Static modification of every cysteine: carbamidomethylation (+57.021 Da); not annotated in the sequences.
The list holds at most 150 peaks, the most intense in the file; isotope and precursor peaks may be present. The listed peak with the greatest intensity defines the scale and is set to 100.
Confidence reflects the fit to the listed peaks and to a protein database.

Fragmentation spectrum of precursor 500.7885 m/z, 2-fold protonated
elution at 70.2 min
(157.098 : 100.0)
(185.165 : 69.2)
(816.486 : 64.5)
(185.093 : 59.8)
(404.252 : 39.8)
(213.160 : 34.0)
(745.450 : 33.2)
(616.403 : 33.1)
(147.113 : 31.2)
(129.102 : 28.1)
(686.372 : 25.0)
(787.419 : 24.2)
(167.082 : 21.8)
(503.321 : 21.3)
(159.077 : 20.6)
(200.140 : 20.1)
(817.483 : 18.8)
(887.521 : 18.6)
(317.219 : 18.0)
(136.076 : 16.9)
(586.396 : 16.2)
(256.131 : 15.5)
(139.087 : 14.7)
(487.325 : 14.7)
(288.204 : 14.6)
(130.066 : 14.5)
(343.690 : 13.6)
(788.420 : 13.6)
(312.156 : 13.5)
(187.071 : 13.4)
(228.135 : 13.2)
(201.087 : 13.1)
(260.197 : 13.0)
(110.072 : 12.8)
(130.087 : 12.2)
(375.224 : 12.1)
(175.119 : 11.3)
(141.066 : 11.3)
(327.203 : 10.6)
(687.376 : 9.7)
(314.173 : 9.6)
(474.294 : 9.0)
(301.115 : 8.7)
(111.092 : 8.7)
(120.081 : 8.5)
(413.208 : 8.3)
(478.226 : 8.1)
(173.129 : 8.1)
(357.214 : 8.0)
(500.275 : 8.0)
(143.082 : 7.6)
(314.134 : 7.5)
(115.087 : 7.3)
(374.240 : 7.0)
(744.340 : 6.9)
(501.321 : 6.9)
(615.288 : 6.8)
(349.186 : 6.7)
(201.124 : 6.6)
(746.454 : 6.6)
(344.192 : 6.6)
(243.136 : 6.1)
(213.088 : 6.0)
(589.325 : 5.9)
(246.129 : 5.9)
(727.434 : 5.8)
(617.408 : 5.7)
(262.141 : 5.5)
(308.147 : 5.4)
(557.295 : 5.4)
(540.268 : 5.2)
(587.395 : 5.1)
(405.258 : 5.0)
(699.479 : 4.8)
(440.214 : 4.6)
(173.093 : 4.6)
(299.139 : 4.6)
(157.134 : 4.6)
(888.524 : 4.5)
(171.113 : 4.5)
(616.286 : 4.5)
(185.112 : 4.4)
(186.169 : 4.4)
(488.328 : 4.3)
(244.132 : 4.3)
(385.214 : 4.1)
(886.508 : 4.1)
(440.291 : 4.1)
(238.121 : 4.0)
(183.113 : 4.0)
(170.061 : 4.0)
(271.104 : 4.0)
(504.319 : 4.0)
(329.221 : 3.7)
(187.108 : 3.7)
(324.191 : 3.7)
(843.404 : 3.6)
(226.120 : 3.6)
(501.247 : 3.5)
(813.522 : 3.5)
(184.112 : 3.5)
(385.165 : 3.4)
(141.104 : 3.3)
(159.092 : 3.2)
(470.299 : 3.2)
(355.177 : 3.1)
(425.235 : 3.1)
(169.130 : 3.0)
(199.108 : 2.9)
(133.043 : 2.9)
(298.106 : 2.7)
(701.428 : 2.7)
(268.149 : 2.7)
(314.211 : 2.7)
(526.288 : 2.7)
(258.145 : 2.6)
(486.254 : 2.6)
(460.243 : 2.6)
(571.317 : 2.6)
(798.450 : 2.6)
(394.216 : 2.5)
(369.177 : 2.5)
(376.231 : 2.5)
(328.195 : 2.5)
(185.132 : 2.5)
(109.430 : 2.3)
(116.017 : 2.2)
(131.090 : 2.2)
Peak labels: 115.087 = int AA-CO, 129.102 = y1-H2O, 130.087 = y1-NH3, 131.090 = y1-NH3 M+1, 143.082 = int AA, 147.113 = y1, 157.098 = a2, 167.082 = b2-H2O, 171.113 = int GI, 173.093 = int AE-CO, 185.093 = b2, 185.165 = int LV-CO, 186.169 = int LV-CO M+1, 187.108 = int VS, 201.087 = int AE, 213.160 = int LV, 226.120 = int VSG-H2O, 228.135 = a3, 238.121 = b3-H2O, 243.136 = int EL, 244.132 = int VSG, 256.131 = b3, 258.145 = int SGI, 260.197 = y2, 314.173 = int AEL, 317.219 = y3, 357.214 = int LVSG, 404.252 = y4, 405.258 = y4 M+1, 503.321 = y5, 616.403 = y6, 617.408 = y6 M+1, 727.434 = y7-H2O, 745.450 = y7, 746.454 = y7 M+1, 816.486 = y8, 817.483 = y8 M+1, 887.521 = y9, 888.524 = y9 M+1
Interpretation: [Acetyl]-AAAELVSGIK, probability 0.80; or other, probability 0.20
Precursor neutral mass: 999.562 Da

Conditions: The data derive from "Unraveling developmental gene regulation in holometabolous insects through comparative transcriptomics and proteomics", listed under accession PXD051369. The sample was obtained from Bombyx mori. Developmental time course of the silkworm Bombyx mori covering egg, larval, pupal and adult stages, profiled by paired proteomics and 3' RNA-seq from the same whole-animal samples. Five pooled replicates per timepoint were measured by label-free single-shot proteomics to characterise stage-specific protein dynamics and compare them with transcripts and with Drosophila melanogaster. Sample conditions: material: whole animal; time: pupa, day 3 post-pupation; stage: pupa. Proteins were proteolysed with trypsin. Recorded with HCD fragmentation (instrument: Orbitrap Exploris 480).